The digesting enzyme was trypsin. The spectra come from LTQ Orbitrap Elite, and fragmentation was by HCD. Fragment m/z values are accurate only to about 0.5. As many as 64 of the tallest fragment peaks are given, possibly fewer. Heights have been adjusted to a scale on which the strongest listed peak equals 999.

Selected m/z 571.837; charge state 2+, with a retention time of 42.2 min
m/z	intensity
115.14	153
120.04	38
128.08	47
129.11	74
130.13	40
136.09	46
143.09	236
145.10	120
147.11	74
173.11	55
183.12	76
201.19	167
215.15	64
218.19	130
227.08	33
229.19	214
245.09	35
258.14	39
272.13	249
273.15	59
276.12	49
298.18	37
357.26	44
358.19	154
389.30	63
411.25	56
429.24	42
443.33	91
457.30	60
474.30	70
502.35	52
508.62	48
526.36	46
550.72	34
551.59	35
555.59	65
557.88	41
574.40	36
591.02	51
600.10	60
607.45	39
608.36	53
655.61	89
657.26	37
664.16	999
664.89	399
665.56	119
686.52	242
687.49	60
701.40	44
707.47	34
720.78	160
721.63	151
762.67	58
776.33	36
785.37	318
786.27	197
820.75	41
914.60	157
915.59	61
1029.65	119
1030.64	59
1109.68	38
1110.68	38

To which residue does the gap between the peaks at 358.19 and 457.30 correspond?
Between the peaks lies a gap of 99.11, matching valine (V), for which the residue mass is 99.07.

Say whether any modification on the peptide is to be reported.
No, nothing to report.

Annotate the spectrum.
| m/z | ion |
|---|---|
| 147.11 | y1+ +K |
| 276.12 | y2+ +E |
| 389.30 | y3+ +I |
| 502.35 | y4+ +I |
| 686.52 | y6+ +IA |
| 785.37 | y7+ +V |
| 914.60 | y8+ +E |
| 1029.65 | y9+ +D |
| 229.19 | b2+ +LD |
| 358.19 | b3+ +E |
| 457.30 | b4+ +V |
| 129.11 | y1-H2O+ |
| 258.14 | y2-H2O+ |
| 201.19 | a2+ |
| 429.24 | a4+ |
| 687.49 | y6+ 13C |
| 786.27 | y7+ 13C |
| 915.59 | y8+ 13C |
| 1030.64 | y9+ 13C |

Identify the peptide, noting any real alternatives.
{"LDEVIAIIEK": 0.99}

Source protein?
Nitrogen regulatory protein P-II (Ccel_0157, B8I4J1, Ruminiclostridium cellulolyticum), residues 53 to 62.